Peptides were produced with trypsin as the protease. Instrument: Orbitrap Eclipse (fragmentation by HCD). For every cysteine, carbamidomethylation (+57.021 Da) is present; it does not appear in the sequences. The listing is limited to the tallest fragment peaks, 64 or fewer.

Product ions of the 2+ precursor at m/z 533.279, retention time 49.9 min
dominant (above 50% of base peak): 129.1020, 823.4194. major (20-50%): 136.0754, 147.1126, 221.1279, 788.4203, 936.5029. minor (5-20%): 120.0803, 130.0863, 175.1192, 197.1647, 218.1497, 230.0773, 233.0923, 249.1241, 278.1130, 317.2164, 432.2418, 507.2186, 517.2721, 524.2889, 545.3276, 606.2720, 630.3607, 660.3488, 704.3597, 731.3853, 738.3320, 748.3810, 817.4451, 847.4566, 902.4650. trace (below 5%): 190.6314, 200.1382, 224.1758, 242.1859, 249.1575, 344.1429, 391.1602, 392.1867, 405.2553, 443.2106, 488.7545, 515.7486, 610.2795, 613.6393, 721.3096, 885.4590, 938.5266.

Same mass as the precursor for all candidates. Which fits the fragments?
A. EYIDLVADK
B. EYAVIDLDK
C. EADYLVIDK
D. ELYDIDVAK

ELYDIDVAK, listed as D.

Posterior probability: 90%
Marked peaks: 129.1020 = y1-H2O; 823.4194 = y7; 136.0754 = immonium Y; 936.5029 = y8; 147.1126 = y1; 218.1497 = y2; 317.2164 = y3; 130.0863 = y1-NH3; 545.3276 = y5; 432.2418 = y4; 660.3488 = y6; 443.2106 = int DIDV; 200.1382 = y2-H2O; 344.1429 = int DID